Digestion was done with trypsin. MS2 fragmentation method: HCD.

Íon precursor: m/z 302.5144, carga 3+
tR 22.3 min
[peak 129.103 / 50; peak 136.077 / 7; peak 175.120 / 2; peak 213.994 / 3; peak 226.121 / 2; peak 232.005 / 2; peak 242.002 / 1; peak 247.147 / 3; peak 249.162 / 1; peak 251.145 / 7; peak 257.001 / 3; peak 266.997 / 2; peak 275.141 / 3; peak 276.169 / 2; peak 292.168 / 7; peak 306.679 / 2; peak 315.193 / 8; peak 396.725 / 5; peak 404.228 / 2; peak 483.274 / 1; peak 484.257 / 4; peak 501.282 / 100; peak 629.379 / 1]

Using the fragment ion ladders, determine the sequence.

Precursor record: m/z 302.5144 | charge 3+ | neutral mass 904.521 Da.

For the y series, read from the C-terminus and start from water plus a proton (19.018):
y1 175.120: +156.102 = R
y2 276.169: +101.049 = T
y3 404.228: +128.059 = Q
y4 501.282: +97.054 = P
y5 629.379: +128.097 = K
Spacing between the final y ion and MH+: 276.15 = possibly L/I + Y (order not shown)

Together the steps give [gap 276.15]KPQTR, with each open stretch written as its mass.

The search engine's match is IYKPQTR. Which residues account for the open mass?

276.15 = IY (calculated 276.147)
Peptide mass: 904.513 Da (calculated).

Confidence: secure
Ions assigned:
136.077: imm(Y)
175.120: y1
226.121: internal-PQ
249.162: a2
251.145: y4^2+
276.169: y2
292.168: internal-YK
306.679: b5-18^2+
315.193: y5^2+
396.725: y6^2+
404.228: y3
483.274: y4-18
484.257: y4-17
501.282: y4
629.379: y5